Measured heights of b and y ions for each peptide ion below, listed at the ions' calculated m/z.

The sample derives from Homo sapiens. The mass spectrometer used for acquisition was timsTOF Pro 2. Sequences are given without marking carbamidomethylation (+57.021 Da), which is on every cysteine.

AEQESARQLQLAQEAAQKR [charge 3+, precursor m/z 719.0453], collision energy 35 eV
1453.739: 82 <b13+>
1325.681: 82 <b12+>
1254.644: 172 <b11+>
1142.628: 90 <y10+>
1141.560: 369 <b10+>
1014.569: 360 <y9+>
1013.501: 188 <b9+>
978.024: 393 <y17++>
913.995: 770 <y16++>
901.485: 328 <y8+>
900.417: 82 <b8+>
849.474: 401 <y15++>
830.448: 581 <y7+>
805.958: 401 <y14++>
772.358: 197 <b7+>
770.439: 500 <y13++>
702.389: 385 <y6+>
692.389: 311 <y12++>
663.344: 270 <b12++>
627.826: 565 <b11++>
573.347: 884 <y5+>
571.817: 205 <y10++>
571.283: 999 <b10++>
545.220: 393 <b5+>
507.788: 418 <y9++>
507.254: 410 <b9++>
502.310: 295 <y4+>
451.246: 639 <y8++>
450.712: 500 <b8++>
431.272: 172 <y3+>
415.728: 475 <y7++>
351.698: 205 <y6++>
329.146: 745 <b3+>
251.658: 663 <y4++>
201.087: 639 <b2+>

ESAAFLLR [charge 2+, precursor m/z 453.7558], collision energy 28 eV
690.430: 548 <y6+>
619.393: 779 <y5+>
548.355: 999 <y4+>
401.287: 865 <y3+>
288.203: 439 <y2+>

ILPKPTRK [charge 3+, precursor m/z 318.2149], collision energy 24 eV
726.462: 63 <y6+>
629.409: 163 <y5+>
501.314: 999 <y4+>
420.277: 276 <y7++>
404.262: 396 <y3+>
363.735: 276 <y6++>
303.214: 452 <y2+>

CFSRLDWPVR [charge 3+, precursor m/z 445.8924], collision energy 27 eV
785.430: 337 <y6+>
779.350: 125 <b6+>
672.346: 137 <y5+>
664.324: 575 <b5+>
588.320: 637 <y9++>
557.319: 524 <y4+>
514.785: 487 <y8++>
471.269: 749 <y7++>
393.219: 262 <y6++>
371.240: 999 <y3+>
274.187: 737 <y2+>

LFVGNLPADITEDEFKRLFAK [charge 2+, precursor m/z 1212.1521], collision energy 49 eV
1270.668: 479 <b12+>
1038.609: 229 <y8+>
927.493: 770 <b9+>
644.377: 999 <b6+>
634.404: 500 <y5+>

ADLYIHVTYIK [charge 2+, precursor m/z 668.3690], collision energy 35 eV
1076.541: 147 <b9+>
1036.583: 426 <y8+>
873.519: 176 <y7+>
812.430: 294 <b7+>
760.435: 147 <y6+>
623.376: 309 <y5+>
524.308: 661 <y4+>
463.219: 529 <b4+>
300.155: 999 <b3+>

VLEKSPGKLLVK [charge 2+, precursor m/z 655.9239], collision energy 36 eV
969.646: 132 <y9+>
841.551: 277 <y8+>
754.519: 265 <y7+>
711.404: 132 <b7+>
557.329: 999 <b5+>
472.349: 144 <y4+>
359.265: 120 <y3+>

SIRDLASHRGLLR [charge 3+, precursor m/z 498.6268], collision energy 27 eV
743.405: 122 <b7+>
660.381: 743 <b12++>
603.839: 317 <b11++>
569.328: 573 <y10++>
511.815: 317 <y9++>
472.251: 122 <b4+>
458.309: 134 <y4+>
455.272: 695 <y8++>
440.735: 341 <b8++>
419.754: 158 <y7++>
401.287: 487 <y3+>
376.238: 999 <y6++>

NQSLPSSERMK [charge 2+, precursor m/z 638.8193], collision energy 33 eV
1162.589: 549 <y10+>
1034.530: 166 <y9+>
999.485: 882 <b9+>
947.498: 999 <y8+>
834.414: 899 <y7+>

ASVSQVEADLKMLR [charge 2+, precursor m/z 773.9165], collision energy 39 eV
1289.688: 999 <y11+>
1259.630: 455 <b12+>
1202.656: 338 <y10+>
1074.598: 470 <y9+>
975.529: 309 <y8+>
775.449: 206 <y6+>
660.423: 676 <y5+>
572.304: 147 <b6+>
473.235: 147 <b5+>
419.243: 779 <y3+>
345.177: 823 <b4+>

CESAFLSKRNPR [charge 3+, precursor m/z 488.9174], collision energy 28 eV
1088.632: 98 <y9+>
1017.595: 44 <y8+>
870.527: 98 <y7+>
757.443: 178 <y6+>
652.857: 475 <y11++>
597.290: 231 <b10++>
588.336: 999 <y10++>
544.820: 107 <y9++>
542.316: 235 <y4+>
509.301: 906 <y8++>
448.150: 151 <b4+>
435.767: 280 <y7++>
386.215: 209 <y3+>
379.225: 138 <y6++>
377.113: 324 <b3+>
290.081: 431 <b2+>
272.172: 102 <y2+>